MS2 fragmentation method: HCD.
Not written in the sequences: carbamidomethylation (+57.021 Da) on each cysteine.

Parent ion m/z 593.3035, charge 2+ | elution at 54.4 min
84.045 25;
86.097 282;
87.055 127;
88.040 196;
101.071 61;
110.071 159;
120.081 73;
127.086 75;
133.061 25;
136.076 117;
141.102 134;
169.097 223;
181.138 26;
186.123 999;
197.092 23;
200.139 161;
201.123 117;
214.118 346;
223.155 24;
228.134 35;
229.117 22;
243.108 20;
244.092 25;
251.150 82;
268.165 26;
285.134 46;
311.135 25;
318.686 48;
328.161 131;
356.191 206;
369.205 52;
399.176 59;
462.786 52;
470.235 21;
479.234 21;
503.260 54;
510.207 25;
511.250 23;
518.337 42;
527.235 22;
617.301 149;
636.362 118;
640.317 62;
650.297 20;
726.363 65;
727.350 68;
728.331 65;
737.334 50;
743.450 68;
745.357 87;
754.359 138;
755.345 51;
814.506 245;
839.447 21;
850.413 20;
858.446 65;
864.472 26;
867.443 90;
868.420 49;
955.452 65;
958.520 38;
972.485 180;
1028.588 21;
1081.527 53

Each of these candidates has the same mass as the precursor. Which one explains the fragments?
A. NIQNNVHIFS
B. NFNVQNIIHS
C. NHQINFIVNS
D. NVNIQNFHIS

It is D, NVNIQNFHIS. Matched b and y ions: 4 for A, 2 for B, 2 for C and 8 for D.

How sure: 99%
Annotation: 356.191 -> y(3), 503.260 -> y(4), 617.301 -> y(5), 745.357 -> y(6), 858.446 -> y(7), 972.485 -> y(8), 214.118 -> b(2), 328.161 -> b(3), 88.040 -> y(1)-H2O, 201.123 -> y(2)-H2O, 727.350 -> y(6)-H2O, 728.331 -> y(6)-NH3, 955.452 -> y(8)-NH3, 197.092 -> b(2)-NH3, 311.135 -> b(3)-NH3, 87.055 -> a(1), 186.123 -> a(2), 200.139 -> int. NI-CO, 223.155 -> int. HI-CO, 228.134 -> int. NI, 243.108 -> int. QN, 251.150 -> int. HI, 285.134 -> int. FH, 399.176 -> int. NFH, 470.235 -> int. NIQN, 527.235 -> int. QNFH, 84.045 -> immonium Q-NH3, 86.097 -> immonium L/I, 101.071 -> immonium Q, 110.071 -> immonium H, 120.081 -> immonium F